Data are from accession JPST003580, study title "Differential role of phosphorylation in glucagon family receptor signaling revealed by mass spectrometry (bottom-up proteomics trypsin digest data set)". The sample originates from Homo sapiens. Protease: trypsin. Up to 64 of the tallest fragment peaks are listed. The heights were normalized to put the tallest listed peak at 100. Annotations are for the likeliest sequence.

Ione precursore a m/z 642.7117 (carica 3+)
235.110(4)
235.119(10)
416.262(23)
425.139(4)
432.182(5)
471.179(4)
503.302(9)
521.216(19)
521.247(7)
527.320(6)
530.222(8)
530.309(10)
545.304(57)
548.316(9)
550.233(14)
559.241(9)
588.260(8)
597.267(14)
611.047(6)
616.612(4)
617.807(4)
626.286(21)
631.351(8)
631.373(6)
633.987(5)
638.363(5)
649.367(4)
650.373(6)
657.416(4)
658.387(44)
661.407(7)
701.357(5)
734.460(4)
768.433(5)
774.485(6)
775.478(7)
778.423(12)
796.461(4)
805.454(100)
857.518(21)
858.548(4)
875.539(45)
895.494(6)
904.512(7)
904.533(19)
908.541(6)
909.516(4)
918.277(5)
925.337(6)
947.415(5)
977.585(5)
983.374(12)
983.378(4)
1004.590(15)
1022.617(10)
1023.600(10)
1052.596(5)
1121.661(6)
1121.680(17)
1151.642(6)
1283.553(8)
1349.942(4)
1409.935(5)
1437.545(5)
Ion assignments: 235.119 [int PH], 416.262 [y(3)+], 545.304 [y(4)+], 649.367 [int PHTVLT], 658.387 [y(5)+], 661.407 [b(6)+], 774.485 [b(7)+], 805.454 [y(6)+], 857.518 [b(8)-H2O+], 875.539 [b(8)+], 904.533 [y(7)+], 1004.590 [b(9)-H2O+], 1022.617 [b(9)+], 1121.680 [b(10)+]
Peptide call: LIPHTVLTFVFLEQLR (confidence 99%)
Mods: none | Chemical formula: C93H148N22O22 | Precursor mass error: -0.3 ppm | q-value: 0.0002 | Protein match: Mitochondrial dicarboxylate carrier (SLC25A10, Q9UBX3) | Protein positions: 263-278 | Taxon: Homo sapiens | Residues the ladder does not order: L1-V6, Q14-R16